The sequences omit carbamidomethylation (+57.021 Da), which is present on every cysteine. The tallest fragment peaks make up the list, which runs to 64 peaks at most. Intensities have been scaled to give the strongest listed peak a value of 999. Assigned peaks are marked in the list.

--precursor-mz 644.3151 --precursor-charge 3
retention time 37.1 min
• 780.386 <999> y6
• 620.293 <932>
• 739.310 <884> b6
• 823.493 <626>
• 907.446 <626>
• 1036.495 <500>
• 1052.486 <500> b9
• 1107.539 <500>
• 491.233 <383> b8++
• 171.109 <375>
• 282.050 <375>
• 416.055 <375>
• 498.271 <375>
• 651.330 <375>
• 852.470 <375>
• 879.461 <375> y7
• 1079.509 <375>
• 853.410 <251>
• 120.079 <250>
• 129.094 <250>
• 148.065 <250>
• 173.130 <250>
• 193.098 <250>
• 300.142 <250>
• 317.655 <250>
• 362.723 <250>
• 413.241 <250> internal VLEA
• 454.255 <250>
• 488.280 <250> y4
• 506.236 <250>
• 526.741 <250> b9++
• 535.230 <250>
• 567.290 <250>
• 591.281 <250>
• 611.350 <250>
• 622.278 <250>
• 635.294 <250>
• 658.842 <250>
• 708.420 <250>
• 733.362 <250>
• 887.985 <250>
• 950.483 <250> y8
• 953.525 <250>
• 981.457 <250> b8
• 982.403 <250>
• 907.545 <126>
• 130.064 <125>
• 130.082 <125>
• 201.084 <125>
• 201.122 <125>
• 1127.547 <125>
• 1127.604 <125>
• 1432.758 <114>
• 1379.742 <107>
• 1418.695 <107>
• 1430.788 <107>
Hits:
1) HLCDNVLEAVEYAIER (0.90)
PTMs: only the fixed ones | Chemical formula: C83H131N23O28S | Precursor mass error: -1.0 ppm | Backbone bonds with an ion: 5 of 15 | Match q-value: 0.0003 | Measured neutral mass: 1929.923 Da

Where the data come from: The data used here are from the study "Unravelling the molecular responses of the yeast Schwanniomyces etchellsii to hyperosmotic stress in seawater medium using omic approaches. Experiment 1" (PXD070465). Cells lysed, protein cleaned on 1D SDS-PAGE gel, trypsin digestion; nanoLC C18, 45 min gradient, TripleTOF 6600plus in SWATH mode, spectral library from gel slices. Experimental condition: organism: Schwanniomyces etchellsii; strain: CECT 11406; material: yeast cells. Cleaved with trypsin. MS used: TripleTOF 6600+.